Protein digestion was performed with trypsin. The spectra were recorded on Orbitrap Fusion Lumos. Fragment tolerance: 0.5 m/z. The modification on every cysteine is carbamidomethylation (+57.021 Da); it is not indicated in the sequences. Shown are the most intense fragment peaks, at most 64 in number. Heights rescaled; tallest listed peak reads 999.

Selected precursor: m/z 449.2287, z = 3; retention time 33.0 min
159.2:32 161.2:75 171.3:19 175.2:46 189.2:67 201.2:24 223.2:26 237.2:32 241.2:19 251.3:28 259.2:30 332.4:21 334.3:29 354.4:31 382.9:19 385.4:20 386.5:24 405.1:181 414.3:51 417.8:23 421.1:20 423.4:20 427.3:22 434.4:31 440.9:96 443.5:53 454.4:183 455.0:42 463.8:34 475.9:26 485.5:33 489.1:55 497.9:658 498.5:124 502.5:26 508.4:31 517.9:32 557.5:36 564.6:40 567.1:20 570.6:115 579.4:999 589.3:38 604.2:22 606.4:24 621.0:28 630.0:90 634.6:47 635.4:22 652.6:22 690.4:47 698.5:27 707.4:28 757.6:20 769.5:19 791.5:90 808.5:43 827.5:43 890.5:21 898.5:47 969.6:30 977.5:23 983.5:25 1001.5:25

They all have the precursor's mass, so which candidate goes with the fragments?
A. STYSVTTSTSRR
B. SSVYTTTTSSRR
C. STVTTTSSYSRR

Choice A (STYSVTTSTSRR). Matches among the b and y ions: 13 for A, 9 for B and 6 for C.

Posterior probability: 0.99
Annotated peaks:
mz,ion
161.2,a_2
175.2,y_1
189.2,b_2
334.3,b_3-H2O
354.4,y_6++
405.1,y_7++
454.4,y_8++
497.9,y_9++
570.6,y_10-H2O++
579.4,y_10++
606.4,y_5
630.0,y_11++
707.4,y_6
791.5,y_7-NH3
808.5,y_7
827.5,b_8